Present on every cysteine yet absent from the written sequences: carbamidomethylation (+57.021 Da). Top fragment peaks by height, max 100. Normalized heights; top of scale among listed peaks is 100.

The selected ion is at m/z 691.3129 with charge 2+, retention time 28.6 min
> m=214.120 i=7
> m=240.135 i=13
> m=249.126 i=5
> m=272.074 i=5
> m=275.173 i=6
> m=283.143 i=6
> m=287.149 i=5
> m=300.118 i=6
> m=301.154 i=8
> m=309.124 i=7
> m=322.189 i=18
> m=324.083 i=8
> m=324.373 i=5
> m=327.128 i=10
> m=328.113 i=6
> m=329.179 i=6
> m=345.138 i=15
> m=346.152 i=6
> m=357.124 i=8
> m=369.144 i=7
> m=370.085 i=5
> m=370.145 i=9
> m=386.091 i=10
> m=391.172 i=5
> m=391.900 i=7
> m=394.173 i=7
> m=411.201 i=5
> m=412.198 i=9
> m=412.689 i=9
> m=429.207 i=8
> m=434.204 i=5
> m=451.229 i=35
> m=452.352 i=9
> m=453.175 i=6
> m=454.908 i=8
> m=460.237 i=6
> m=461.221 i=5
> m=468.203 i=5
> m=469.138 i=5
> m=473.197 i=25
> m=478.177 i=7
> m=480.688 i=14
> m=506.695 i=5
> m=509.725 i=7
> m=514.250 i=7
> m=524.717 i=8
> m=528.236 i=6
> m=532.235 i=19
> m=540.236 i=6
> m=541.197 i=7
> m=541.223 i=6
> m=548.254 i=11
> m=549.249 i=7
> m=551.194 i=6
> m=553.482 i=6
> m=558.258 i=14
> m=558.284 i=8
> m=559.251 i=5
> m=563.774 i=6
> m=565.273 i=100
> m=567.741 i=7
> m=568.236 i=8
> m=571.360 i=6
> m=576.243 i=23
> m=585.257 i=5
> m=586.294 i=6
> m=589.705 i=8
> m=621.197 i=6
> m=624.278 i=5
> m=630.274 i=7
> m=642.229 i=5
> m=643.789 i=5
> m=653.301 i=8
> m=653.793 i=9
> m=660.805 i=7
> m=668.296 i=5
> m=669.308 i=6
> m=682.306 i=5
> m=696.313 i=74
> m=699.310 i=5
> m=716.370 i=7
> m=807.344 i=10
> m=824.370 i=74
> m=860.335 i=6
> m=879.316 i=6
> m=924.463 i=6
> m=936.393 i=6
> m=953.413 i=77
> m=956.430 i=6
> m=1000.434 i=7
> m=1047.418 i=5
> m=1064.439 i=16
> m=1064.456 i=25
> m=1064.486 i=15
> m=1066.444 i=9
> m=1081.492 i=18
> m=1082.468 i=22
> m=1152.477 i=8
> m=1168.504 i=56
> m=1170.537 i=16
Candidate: (+43.01)-GISQEQMNEFR, 80%
Measured neutral mass: 1380.611 Da
Ion assignments: y(2) at 322.19 | y(3) at 451.23 | y(4) at 565.27 | y(5) at 696.31 | y(6) at 824.37 | y(6)²⁺ at 412.69 | y(7) at 953.41 | y(9) at 1168.50 | b(2) at 214.12 | b(3) at 301.15 | b(4) at 429.21 | b(5) at 558.26 | y(3)-NH3 at 434.20 | y(4)-NH3 at 548.25 | y(6)-NH3 at 807.34 | y(7)-NH3 at 936.39 | y(7)-H2O²⁺ at 468.20 | y(8)-NH3 at 1064.44 | y(8)-H2O²⁺ at 532.24 | y(9)-NH3²⁺ at 576.24 | b(3)-H2O at 283.14 | b(4)-H2O at 411.20 | b(5)-H2O at 540.24 | b(5)-NH3 at 541.22 | b(6)-H2O at 668.30 | p-H2O²⁺ at 682.31 | int SQE-H2O at 327.13 | int SQE at 345.14 | int SQEQ at 473.20

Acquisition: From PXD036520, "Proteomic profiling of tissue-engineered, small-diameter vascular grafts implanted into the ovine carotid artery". Sample from Ovis aries. Protein cleavage by trypsin. Spectra were acquired on timsTOF Pro.